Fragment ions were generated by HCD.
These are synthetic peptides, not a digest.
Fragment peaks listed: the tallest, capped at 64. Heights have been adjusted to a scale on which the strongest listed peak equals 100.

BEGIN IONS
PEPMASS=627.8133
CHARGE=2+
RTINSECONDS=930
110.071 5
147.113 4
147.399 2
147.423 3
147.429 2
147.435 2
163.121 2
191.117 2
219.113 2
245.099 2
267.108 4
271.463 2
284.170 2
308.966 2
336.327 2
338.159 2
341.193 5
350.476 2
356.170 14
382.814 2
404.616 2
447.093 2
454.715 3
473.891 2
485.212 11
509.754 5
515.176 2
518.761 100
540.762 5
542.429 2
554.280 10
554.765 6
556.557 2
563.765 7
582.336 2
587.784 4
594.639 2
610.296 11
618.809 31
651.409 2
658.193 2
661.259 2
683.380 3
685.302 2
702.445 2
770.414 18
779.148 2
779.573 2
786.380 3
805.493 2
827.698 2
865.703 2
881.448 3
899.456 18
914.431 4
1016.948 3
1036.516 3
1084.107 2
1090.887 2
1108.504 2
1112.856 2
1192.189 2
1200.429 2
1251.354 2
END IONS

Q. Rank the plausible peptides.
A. FAHESTLQGHK, firm

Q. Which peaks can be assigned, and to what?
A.
- immonium H, 110.071
- y1+, 147.113
- a2+, 191.117
- b2+, 219.113
- internal HE, 267.108
- y2+, 284.170
- b3-H2O+, 338.159
- y3+, 341.193
- b3+, 356.170
- b4+, 485.212
- y9-H2O++, 509.754
- y9++, 518.761
- y10++, 554.280
- b10++, 554.765
- y5+, 582.336
- precursor-H2O++, 618.809
- y6+, 683.380
- y7+, 770.414
- b7+, 786.380
- y8-H2O+, 881.448
- y8+, 899.456
- b8+, 914.431
- y9+, 1036.516
- b10+, 1108.504